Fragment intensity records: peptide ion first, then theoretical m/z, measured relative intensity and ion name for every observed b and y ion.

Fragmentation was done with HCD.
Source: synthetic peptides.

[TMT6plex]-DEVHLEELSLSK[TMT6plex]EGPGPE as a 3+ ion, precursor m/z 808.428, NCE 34
m/z 148.060 intensiteit 6.00 <y1>
m/z 245.113 intensiteit 50.98 <y2>
m/z 302.135 intensiteit 11.00 <y3>
m/z 345.197 intensiteit 15.00 <b1>
m/z 355.687 intensiteit 93.02 <b4^2>
m/z 399.187 intensiteit 23.00 <y4>
m/z 412.229 intensiteit 38.99 <b5^2>
m/z 456.209 intensiteit 12.00 <y5>
m/z 474.240 intensiteit 33.01 <b2>
m/z 476.750 intensiteit 75.98 <b6^2>
m/z 541.272 intensiteit 100.00 <b7^2>
m/z 573.308 intensiteit 71.00 <b3>
m/z 597.814 intensiteit 21.00 <b8^2>
m/z 641.330 intensiteit 17.00 <b9^2>
m/z 710.367 intensiteit 45.00 <b4>
m/z 741.388 intensiteit 4.00 <b11^2>
m/z 823.451 intensiteit 14.00 <b5>
m/z 920.017 intensiteit 9.00 <b12^2>
m/z 942.509 intensiteit 15.00 <y7>
m/z 952.494 intensiteit 10.00 <b6>
m/z 984.538 intensiteit 14.00 <b13^2>
m/z 1013.049 intensiteit 13.00 <b14^2>
m/z 1029.541 intensiteit 26.00 <y8>
m/z 1081.536 intensiteit 8.00 <b7>
m/z 1090.086 intensiteit 5.00 <b16^2>
m/z 1142.625 intensiteit 13.00 <y9>
m/z 1194.620 intensiteit 4.00 <b8>
m/z 1229.657 intensiteit 20.00 <y10>
m/z 1342.742 intensiteit 5.00 <y11>

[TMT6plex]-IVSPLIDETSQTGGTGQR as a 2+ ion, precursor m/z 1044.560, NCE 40
m/z 175.119 intensiteit 21.00 <y1>
m/z 303.178 intensiteit 4.00 <y2>
m/z 343.254 intensiteit 100.00 <b1>
m/z 360.199 intensiteit 6.00 <y3>
m/z 442.323 intensiteit 52.00 <b2>
m/z 461.247 intensiteit 3.00 <y4>
m/z 518.268 intensiteit 4.00 <y5>
m/z 529.355 intensiteit 35.01 <b3>
m/z 575.290 intensiteit 10.00 <y6>
m/z 676.337 intensiteit 6.00 <y7>
m/z 739.492 intensiteit 17.00 <b5>
m/z 804.396 intensiteit 5.00 <y8>
m/z 852.576 intensiteit 8.00 <b6>
m/z 891.428 intensiteit 8.00 <y9>
m/z 967.603 intensiteit 11.00 <b7>
m/z 992.476 intensiteit 16.00 <y10>
m/z 1096.645 intensiteit 4.00 <b8>
m/z 1121.518 intensiteit 46.00 <y11>
m/z 1236.545 intensiteit 15.00 <y12>
m/z 1349.629 intensiteit 11.00 <y13>
m/z 1462.713 intensiteit 4.00 <y14>
m/z 1559.766 intensiteit 23.00 <y15>
m/z 1646.798 intensiteit 15.00 <y16>
m/z 1745.866 intensiteit 11.00 <y17>
m/z 1914.002 intensiteit 2.00 <b17>

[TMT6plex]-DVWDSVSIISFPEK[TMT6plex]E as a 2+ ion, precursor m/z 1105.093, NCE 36
m/z 345.197 intensiteit 52.98 <b1>
m/z 444.266 intensiteit 41.99 <b2>
m/z 505.318 intensiteit 28.00 <y2>
m/z 630.345 intensiteit 16.00 <b3>
m/z 634.361 intensiteit 3.00 <y3>
m/z 731.414 intensiteit 100.00 <y4>
m/z 745.372 intensiteit 64.99 <b4>
m/z 832.404 intensiteit 28.00 <b5>
m/z 878.482 intensiteit 20.00 <y5>
m/z 931.472 intensiteit 18.01 <b6>
m/z 965.514 intensiteit 29.00 <y6>
m/z 1018.504 intensiteit 25.00 <b7>
m/z 1031.567 intensiteit 4.00 <b14^2>
m/z 1078.598 intensiteit 16.00 <y7>
m/z 1131.588 intensiteit 11.00 <b8>
m/z 1191.682 intensiteit 4.00 <y8>
m/z 1244.672 intensiteit 10.00 <b9>
m/z 1278.714 intensiteit 8.00 <y9>
m/z 1331.704 intensiteit 4.00 <b10>
m/z 1377.783 intensiteit 2.00 <y10>
m/z 1464.815 intensiteit 4.00 <y11>
m/z 1579.842 intensiteit 1.00 <y12>

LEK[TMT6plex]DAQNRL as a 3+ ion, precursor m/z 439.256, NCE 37
m/z 132.102 intensiteit 1.00 <y1>
m/z 243.134 intensiteit 27.00 <b2>
m/z 288.203 intensiteit 6.00 <y2>
m/z 300.700 intensiteit 7.00 <b3^2>
m/z 358.213 intensiteit 3.00 <b4^2>
m/z 402.246 intensiteit 36.01 <y3>
m/z 530.305 intensiteit 60.01 <y4>
m/z 537.317 intensiteit 100.00 <y7^2>
m/z 592.833 intensiteit 17.00 <b8^2>
m/z 600.392 intensiteit 5.00 <b3>
m/z 601.342 intensiteit 74.02 <y5>
m/z 601.838 intensiteit 68.99 <y8^2>
m/z 715.419 intensiteit 6.00 <b4>
m/z 716.369 intensiteit 34.01 <y6>

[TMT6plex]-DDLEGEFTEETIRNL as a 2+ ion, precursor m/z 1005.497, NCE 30
m/z 345.197 intensiteit 51.07 <b1>
m/z 402.246 intensiteit 7.61 <y3>
m/z 460.224 intensiteit 100.00 <b2>
m/z 515.330 intensiteit 14.14 <y4>
m/z 573.308 intensiteit 23.91 <b3>
m/z 616.378 intensiteit 25.00 <y5>
m/z 702.351 intensiteit 44.56 <b4>
m/z 745.420 intensiteit 27.17 <y6>
m/z 759.372 intensiteit 10.87 <b5>
m/z 874.463 intensiteit 14.14 <y7>
m/z 882.928 intensiteit 48.90 <b13^2>
m/z 888.415 intensiteit 38.04 <b6>
m/z 939.950 intensiteit 33.69 <b14^2>
m/z 975.511 intensiteit 14.14 <y8>
m/z 1035.483 intensiteit 10.87 <b7>
m/z 1122.579 intensiteit 25.00 <y9>
m/z 1136.531 intensiteit 11.96 <b8>
m/z 1265.573 intensiteit 20.65 <b9>
m/z 1308.643 intensiteit 39.14 <y11>
m/z 1437.686 intensiteit 11.96 <y12>
m/z 1495.664 intensiteit 8.70 <b11>
m/z 1550.770 intensiteit 30.44 <y13>
m/z 1665.797 intensiteit 13.05 <y14>

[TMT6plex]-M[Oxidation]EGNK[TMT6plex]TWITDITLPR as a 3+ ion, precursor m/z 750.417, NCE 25
m/z 568.313 intensiteit 11.11 <b6^2>
m/z 599.388 intensiteit 77.78 <y5>
m/z 661.352 intensiteit 11.11 <b7^2>
m/z 714.414 intensiteit 33.33 <y6>
m/z 717.894 intensiteit 22.22 <b8^2>
m/z 815.462 intensiteit 11.11 <y7>
m/z 825.932 intensiteit 100.00 <b10^2>
m/z 872.501 intensiteit 22.22 <y13^2>
m/z 989.540 intensiteit 11.11 <b13^2>

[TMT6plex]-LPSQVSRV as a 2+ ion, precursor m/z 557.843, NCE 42
m/z 118.086 intensiteit 2.00 <y1>
m/z 274.187 intensiteit 4.00 <y2>
m/z 343.254 intensiteit 100.00 <b1>
m/z 361.219 intensiteit 8.00 <y3>
m/z 386.719 intensiteit 3.00 <y7^2>
m/z 440.307 intensiteit 3.00 <b2>
m/z 460.288 intensiteit 4.00 <y4>
m/z 499.303 intensiteit 13.00 <b7^2>
m/z 527.339 intensiteit 18.01 <b3>
m/z 588.346 intensiteit 4.00 <y5>
m/z 655.398 intensiteit 46.00 <b4>
m/z 675.378 intensiteit 15.00 <y6>
m/z 754.466 intensiteit 13.00 <b5>
m/z 772.431 intensiteit 81.98 <y7>
m/z 841.498 intensiteit 8.00 <b6>

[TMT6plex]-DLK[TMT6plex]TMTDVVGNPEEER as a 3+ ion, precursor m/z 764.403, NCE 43
m/z 175.119 intensiteit 81.98 <y1>
m/z 304.162 intensiteit 35.01 <y2>
m/z 345.197 intensiteit 47.00 <b1>
m/z 408.273 intensiteit 10.00 <b3^2>
m/z 433.204 intensiteit 16.00 <y3>
m/z 458.281 intensiteit 14.00 <b2>
m/z 458.797 intensiteit 12.00 <b4^2>
m/z 524.317 intensiteit 9.00 <b5^2>
m/z 562.247 intensiteit 2.00 <y4>
m/z 574.841 intensiteit 4.00 <b6^2>
m/z 632.355 intensiteit 100.00 <b7^2>
m/z 659.299 intensiteit 16.00 <y5>
m/z 681.889 intensiteit 14.00 <b8^2>
m/z 731.423 intensiteit 5.00 <b9^2>
m/z 759.934 intensiteit 5.00 <b10^2>
m/z 773.342 intensiteit 3.00 <y6>
m/z 815.539 intensiteit 3.00 <b3>
m/z 816.955 intensiteit 4.00 <b11^2>
m/z 830.364 intensiteit 12.00 <y7>
m/z 929.432 intensiteit 8.00 <y8>
m/z 1028.501 intensiteit 17.00 <y9>
m/z 1143.528 intensiteit 2.00 <y10>
m/z 1244.575 intensiteit 2.00 <y11>
m/z 1263.702 intensiteit 4.00 <b7>
m/z 1375.616 intensiteit 2.00 <y12>
m/z 1476.663 intensiteit 2.00 <y13>

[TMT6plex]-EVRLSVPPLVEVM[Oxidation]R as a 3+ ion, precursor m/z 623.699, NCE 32
m/z 175.119 intensiteit 50.00 <y1>
m/z 307.695 intensiteit 25.00 <b3^2>
m/z 407.753 intensiteit 25.00 <b5^2>
m/z 457.287 intensiteit 50.00 <b6^2>
m/z 478.765 intensiteit 100.00 <y8^2>
m/z 505.813 intensiteit 50.00 <b7^2>
m/z 610.882 intensiteit 50.00 <b9^2>
m/z 660.416 intensiteit 50.00 <b10^2>
m/z 724.937 intensiteit 75.00 <b11^2>
m/z 774.472 intensiteit 25.00 <b12^2>

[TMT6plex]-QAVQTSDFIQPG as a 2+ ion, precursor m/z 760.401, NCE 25
m/z 173.092 intensiteit 100.00 <y2>
m/z 301.151 intensiteit 10.00 <y3>
m/z 414.235 intensiteit 4.00 <y4>
m/z 528.334 intensiteit 11.00 <b3>
m/z 656.393 intensiteit 13.00 <b4>
m/z 757.441 intensiteit 7.00 <b5>
m/z 844.473 intensiteit 7.00 <b6>
m/z 959.500 intensiteit 38.99 <b7>
m/z 1106.568 intensiteit 37.99 <b8>
m/z 1219.652 intensiteit 28.00 <b9>
m/z 1347.711 intensiteit 58.01 <b10>